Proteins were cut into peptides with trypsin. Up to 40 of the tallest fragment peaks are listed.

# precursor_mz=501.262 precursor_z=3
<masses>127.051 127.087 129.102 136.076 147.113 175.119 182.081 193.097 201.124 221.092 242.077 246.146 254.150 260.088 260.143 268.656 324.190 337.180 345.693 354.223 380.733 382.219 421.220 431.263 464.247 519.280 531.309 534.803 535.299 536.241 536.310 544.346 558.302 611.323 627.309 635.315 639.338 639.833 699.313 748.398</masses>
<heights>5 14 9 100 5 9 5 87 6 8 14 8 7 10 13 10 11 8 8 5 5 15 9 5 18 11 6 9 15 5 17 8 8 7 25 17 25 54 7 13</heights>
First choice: RGPAHK(carb)IVDYM(ox)R, probability 35%
Observed mass: 1500.764 Da
Identified fragments:
136.08,Imm-Y
175.12,y1
260.14,b5(2+)
337.18,b6-17(2+)
345.69,b6(2+)
354.22,a4
382.22,b4
421.22,y3-64
519.28,b5
635.32,y5-64
699.31,y5
748.40,y6-64